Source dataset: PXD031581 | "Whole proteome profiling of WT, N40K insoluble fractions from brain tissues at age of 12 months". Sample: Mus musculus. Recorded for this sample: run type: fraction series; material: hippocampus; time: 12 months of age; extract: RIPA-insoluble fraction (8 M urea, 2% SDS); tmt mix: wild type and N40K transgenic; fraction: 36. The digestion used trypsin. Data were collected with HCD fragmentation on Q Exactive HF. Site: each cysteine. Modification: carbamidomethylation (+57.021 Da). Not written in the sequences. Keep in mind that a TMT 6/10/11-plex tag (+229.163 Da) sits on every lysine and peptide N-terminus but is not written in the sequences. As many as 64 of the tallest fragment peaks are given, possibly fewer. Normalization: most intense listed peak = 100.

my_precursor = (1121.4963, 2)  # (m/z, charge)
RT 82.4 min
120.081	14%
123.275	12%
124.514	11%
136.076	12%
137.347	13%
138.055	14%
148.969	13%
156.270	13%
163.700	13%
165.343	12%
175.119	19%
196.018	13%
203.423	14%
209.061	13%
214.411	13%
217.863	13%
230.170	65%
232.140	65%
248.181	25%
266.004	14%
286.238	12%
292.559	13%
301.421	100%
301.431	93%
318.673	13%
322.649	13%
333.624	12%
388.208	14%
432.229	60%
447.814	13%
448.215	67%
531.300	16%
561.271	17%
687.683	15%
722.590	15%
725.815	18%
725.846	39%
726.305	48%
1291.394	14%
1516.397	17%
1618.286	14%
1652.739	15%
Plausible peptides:
1) SDETGWTTFFDYDSEGR	90%
Calculated mass: 2240.9701 Da
Source protein: Teneurin-3 (Tenm3, Q9WTS6)
Species: Mus musculus
Precursor neutral mass: 2240.978 Da
Fragment annotation:
m/z 120.081: immonium F
m/z 136.076: immonium Y
m/z 175.119: y1
m/z 230.170: intact tag
m/z 232.140: y2
m/z 432.229: b2
m/z 448.215: y4
m/z 561.271: b3
m/z 726.305: y6